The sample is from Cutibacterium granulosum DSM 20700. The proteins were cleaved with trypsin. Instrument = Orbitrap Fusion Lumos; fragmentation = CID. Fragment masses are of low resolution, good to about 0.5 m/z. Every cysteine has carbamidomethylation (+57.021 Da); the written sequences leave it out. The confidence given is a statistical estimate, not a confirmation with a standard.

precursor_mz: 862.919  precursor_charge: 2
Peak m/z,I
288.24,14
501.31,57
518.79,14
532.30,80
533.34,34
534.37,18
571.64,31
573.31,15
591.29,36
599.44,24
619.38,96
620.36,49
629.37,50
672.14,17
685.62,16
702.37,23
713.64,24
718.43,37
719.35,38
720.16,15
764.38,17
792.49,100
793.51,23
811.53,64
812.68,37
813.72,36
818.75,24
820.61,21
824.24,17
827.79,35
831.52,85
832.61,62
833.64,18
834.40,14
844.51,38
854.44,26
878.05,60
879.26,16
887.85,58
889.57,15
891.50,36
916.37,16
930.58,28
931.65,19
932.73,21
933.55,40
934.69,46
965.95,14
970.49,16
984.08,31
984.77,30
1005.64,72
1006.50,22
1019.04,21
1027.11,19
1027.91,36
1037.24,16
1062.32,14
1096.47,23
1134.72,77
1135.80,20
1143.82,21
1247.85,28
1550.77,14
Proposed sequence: M(+15.99)DSQLENVYQNVLR
Reliability: confident, 99%
Other possibilities: n/a
Modified residues: oxidation on M1
Calculated mass: 1723.8199 Da
Share of listed intensity explained: 32%
Bonds covered: 9 of 13
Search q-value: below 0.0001
Peaks accounted for: 792.49 = y6, 1134.72 = y9, 1005.64 = y8, 501.31 = y4, 629.37 = y5, 933.55 = b8, 591.29 = b5, 891.50 = y7, 1247.85 = y10, 702.37 = b6-H2O, 1096.47 = b9, 793.51 = y6 isotope, 1006.50 = y8 isotope, 1135.80 = y9 isotope, 916.37 = b8-NH3, 573.31 = b5-H2O, 834.40 = b7, 288.24 = y2, 1550.77 = b13